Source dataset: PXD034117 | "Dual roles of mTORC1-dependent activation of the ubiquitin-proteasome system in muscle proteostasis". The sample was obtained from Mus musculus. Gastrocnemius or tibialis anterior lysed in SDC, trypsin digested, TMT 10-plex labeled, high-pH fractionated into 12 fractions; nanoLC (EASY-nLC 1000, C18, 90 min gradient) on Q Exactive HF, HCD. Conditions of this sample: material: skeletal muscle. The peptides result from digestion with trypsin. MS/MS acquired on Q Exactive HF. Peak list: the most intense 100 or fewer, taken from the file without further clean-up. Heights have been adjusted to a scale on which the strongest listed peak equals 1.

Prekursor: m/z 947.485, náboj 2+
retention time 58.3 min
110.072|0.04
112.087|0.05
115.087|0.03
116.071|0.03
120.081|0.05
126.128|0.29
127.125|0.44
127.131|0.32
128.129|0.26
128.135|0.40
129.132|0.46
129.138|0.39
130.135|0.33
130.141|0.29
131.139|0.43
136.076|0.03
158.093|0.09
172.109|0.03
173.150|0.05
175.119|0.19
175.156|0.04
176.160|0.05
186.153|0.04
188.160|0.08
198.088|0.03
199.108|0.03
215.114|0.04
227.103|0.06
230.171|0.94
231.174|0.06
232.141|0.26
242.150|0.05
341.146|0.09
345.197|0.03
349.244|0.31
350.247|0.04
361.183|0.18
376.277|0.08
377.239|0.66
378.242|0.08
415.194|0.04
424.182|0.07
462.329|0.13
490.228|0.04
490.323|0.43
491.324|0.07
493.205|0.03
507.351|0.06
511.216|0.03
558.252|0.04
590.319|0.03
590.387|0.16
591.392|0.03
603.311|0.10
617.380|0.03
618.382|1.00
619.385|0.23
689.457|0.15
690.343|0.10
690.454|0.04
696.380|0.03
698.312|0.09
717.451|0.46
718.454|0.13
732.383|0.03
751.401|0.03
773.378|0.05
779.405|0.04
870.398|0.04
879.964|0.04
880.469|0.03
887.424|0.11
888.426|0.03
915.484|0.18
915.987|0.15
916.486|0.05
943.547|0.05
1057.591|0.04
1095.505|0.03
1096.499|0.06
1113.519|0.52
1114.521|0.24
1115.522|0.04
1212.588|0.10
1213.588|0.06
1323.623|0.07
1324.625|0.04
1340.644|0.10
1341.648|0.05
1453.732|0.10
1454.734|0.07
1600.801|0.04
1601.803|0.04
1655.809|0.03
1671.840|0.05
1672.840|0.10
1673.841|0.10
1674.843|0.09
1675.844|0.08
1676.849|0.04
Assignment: (tmt)-FIQVPENM(ox)SIEEGR, probability 99%
Monoisotopic mass: 1892.9505 Da | Share of listed intensity explained: 85% | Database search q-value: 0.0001 | Species: Mus musculus
What each peak is:
b3: 618.38
tag ion: 230.17
b1: 377.24
y10-CH4SO: 1113.52
b4: 717.45
reporter: 129.13
reporter: 127.13
reporter: 131.14
b2: 490.32
reporter: 128.14
reporter: 129.14
reporter: 130.14
reporter: 127.13
a1: 349.24
reporter: 130.14
reporter: 126.13
y2: 232.14
reporter: 128.13
y10-CH4SO isotope: 1114.52
b3 isotope: 619.39
y1: 175.12
y3: 361.18
p-CH4SO^2: 915.48
a3: 590.39
a4: 689.46
p-CH4SO^2 isotope: 915.99
b4 isotope: 718.45
a2: 462.33
y8-CH4SO: 887.42
y11-CH4SO: 1212.59
y5: 603.31
y12-CH4SO: 1340.64
y13-CH4SO: 1453.73
y6: 690.34
internal-PEN: 341.15
y1-NH3: 158.09
b1 isotope: 378.24
y13-CH4SO isotope: 1454.73
b2 isotope: 491.32
internal-PE: 227.10
y11-CH4SO isotope: 1213.59
tag ion isotope: 231.17
p-CH4SO^2 2nd isotope: 916.49
y12-CH4SO isotope: 1341.65
imm. F: 120.08
imm. R-NH3: 112.09
b6: 943.55
y7-CH4SO: 773.38
internal-IQ: 242.15
y4: 490.23
y10-CH4SO 2nd isotope: 1115.52
y2-NH3: 215.11
a1 isotope: 350.25
a4 isotope: 690.45
b7: 1057.59
y8-CH4SO isotope: 888.43
a3 isotope: 591.39
internal-PE-CO: 199.11